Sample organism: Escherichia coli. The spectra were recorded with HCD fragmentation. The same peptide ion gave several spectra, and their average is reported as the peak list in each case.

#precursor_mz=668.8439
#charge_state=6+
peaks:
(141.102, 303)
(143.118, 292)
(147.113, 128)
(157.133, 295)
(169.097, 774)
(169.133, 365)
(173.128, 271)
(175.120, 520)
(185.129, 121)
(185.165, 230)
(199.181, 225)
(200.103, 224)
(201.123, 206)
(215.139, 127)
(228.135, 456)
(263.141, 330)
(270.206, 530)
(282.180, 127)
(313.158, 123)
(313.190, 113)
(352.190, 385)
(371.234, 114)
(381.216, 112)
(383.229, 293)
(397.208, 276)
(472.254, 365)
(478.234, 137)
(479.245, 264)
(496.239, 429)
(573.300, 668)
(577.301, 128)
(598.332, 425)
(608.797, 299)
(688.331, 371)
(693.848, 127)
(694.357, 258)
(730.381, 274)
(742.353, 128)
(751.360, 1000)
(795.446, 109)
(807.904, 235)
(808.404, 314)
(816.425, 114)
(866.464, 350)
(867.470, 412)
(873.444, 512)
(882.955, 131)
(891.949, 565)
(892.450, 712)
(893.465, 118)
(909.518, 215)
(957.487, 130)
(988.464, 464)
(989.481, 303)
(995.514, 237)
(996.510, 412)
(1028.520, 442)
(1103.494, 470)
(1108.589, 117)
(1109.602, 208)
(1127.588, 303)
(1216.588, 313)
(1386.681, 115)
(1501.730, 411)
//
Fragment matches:
141.102 PA-28 internal
157.133 AI-28 internal
169.097 PA internal
175.120 y1
185.129 AI internal
200.103 QA internal
228.135 VQ internal
282.180 PAI internal
381.216 PSPV internal
397.208 PAIN[+0.9840] internal
472.254 y4
479.245 b9^2+
496.239 PSPVD internal
573.300 y5
598.332 b6
608.797 y11^2+
688.331 y6
693.848 y13^2+
742.353 y14-18^2+
751.360 y14^2+
807.904 y15^2+
808.404 y15^2+ 13C
816.425 y7
873.444 y8
882.955 y17-18^2+
891.949 y17^2+
892.450 y17^2+ 13C
957.487 b9
988.464 y9
989.481 y9 13C
1028.520 b10
1103.494 y10
1127.588 b11
1216.588 y11
1386.681 y13
1501.730 y14
Peptide matches:
1. NKGVQAMLDAVIDYLPSPVDVPAIN[+0.9840]GILDDGKDTPAER | probable
Modified residues: deamidation on N25 | Molecular formula: C175H283N45O60S | Calculated mass: 4007.0198 Da | Explained intensity: 66% | Species: Escherichia coli | Stretches of unproven order: N1-A6, M7-D9, I12-V21, P22-A23, G26-I27, P35-E37